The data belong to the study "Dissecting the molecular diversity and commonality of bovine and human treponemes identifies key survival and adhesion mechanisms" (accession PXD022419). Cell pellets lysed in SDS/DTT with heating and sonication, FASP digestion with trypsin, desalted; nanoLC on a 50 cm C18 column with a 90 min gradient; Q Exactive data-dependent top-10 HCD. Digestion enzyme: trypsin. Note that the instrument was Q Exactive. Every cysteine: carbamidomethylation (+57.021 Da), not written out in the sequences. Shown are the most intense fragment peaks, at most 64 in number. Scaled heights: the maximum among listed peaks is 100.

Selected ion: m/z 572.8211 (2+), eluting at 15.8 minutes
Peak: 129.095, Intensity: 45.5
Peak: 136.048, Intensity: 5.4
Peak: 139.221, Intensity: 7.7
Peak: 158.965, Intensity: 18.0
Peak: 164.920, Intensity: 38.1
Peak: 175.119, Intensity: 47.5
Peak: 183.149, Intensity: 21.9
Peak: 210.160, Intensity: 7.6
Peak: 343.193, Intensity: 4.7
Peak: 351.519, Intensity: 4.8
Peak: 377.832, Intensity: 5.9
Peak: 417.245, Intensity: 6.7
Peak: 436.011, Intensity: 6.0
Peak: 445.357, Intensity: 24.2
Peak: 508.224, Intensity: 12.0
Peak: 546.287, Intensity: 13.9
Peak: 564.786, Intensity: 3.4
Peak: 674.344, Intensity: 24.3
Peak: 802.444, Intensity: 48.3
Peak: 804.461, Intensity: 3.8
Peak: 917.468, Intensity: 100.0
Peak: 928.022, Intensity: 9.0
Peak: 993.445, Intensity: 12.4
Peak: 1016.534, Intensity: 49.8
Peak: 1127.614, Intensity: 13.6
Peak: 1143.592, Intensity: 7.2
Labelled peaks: 917.468 [y7] | 1016.534 [y8] | 802.444 [y6] | 175.119 [y1] | 674.344 [y5] | 546.287 [y4] | 210.160 [b2-H2O] | 417.245 [y3] | 343.193 [b3]
Assignment: KVDKQEIER (firm)
Mods: none | Precursor mass error: +2.5 ppm | Explained intensity: 56% | Bonds covered: 7 of 8 | Precursor neutral mass: 1143.628 Da | Order not fixed by the main ion series: I7-E8